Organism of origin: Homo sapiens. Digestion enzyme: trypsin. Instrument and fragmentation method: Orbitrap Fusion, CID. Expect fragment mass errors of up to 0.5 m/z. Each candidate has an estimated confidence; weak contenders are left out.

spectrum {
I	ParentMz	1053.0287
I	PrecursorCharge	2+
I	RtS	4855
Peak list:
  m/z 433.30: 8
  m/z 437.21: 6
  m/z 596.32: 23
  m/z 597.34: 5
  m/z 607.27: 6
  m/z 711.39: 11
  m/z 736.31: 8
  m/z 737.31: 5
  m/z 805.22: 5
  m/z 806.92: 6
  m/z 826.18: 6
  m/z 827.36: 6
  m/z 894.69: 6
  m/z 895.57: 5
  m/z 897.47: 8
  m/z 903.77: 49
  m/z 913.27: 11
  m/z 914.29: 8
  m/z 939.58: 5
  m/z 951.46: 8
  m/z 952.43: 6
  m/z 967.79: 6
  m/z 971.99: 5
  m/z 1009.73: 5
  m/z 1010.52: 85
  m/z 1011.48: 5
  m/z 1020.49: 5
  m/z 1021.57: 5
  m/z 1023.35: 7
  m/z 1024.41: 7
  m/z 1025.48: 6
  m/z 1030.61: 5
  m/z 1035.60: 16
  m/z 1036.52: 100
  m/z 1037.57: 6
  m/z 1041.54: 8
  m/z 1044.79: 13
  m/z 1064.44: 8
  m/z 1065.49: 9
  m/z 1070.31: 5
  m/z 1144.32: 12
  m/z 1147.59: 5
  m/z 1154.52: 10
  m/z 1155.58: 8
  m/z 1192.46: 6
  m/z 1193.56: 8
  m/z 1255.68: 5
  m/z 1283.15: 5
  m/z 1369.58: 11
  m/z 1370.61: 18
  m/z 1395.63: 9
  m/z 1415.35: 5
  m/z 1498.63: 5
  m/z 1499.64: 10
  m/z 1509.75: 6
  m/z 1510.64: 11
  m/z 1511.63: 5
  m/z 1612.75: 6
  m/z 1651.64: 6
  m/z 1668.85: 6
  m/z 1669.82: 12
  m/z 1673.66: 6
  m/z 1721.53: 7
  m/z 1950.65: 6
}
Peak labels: 433.30 y2 +GK[TMT6plex] | 596.32 y3 +Y | 711.39 y4 +D | 913.27 y6 +SD | 1041.54 y7 +Q | 1154.52 y8 +I | 1369.58 y10 +SQ | 1498.63 y11 +E | 1668.85 y13 +GL | 903.77 y14 2+ +H | 437.21 b3 +WLH | 607.27 b5 +GL | 736.31 b6 +E | 951.46 b8 +SQ | 1064.44 b9 +I | 1192.46 b10 +Q | 1509.75 b13 +SDD | 1023.35 y7-H2O | 1651.64 y13-NH3 | 805.22 b7-H2O | 1036.52 a9 | 1044.79 precursor-NH3 2+ | 597.34 y3 13C | 1155.58 y8 13C
Candidates, best first:
1. WLHGLESQIQSDDYGK[TMT6plex] (very strong)
Explained intensity: 48% | Bonds covered: 10 of 15 | Source protein: Spectrin beta chain, non-erythrocytic 1 (SPTBN1, Q01082) | Taxon: Homo sapiens | Order taken from the database: W1-L2, G4-L5, S7-Q8, S11-D12, G15-K16